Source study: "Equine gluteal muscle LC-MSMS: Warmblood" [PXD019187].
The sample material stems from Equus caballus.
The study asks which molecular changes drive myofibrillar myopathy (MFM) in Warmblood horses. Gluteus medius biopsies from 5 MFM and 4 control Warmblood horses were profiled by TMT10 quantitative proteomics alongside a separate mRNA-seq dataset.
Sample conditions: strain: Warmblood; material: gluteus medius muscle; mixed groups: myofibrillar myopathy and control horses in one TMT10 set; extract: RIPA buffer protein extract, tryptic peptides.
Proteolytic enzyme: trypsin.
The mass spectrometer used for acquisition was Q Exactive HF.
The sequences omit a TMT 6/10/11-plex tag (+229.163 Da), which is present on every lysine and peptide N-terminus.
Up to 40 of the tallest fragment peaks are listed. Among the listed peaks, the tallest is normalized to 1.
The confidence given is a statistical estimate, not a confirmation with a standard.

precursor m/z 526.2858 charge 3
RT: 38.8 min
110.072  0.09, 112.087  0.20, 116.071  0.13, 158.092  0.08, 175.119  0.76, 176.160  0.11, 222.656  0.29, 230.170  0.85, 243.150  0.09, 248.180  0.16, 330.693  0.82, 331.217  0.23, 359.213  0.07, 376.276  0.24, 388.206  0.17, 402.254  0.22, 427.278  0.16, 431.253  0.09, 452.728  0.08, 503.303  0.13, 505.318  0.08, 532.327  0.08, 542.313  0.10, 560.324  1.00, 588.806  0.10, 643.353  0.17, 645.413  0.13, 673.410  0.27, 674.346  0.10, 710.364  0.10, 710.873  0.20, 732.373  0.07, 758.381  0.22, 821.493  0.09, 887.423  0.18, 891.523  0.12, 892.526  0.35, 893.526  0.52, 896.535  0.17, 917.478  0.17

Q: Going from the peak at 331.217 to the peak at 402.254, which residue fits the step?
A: Difference 71.037, in line with alanine (A) (residue mass 71.037).

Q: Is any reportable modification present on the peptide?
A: Negative.

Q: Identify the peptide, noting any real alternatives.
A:
* TATGIEDSELRR [0.99]

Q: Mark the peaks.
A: y1 at 175.119, y3++ at 222.656, y5++ at 330.693, y6++ at 388.206, y7++ at 452.728, b1 at 331.217, b2 at 402.254, b3 at 503.303, b4 at 560.324, b5 at 673.410, b7 at 917.478, y1-NH3 at 158.092, y3-NH3 at 427.278, y5-NH3 at 643.353, y6-NH3 at 758.381, y7-NH3 at 887.423, b4-H2O at 542.313, a4 at 532.327, a5 at 645.413, imm R-NH3 at 112.087, intact tag at 230.170

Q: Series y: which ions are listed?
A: y1, y3, y5, y6 and y7.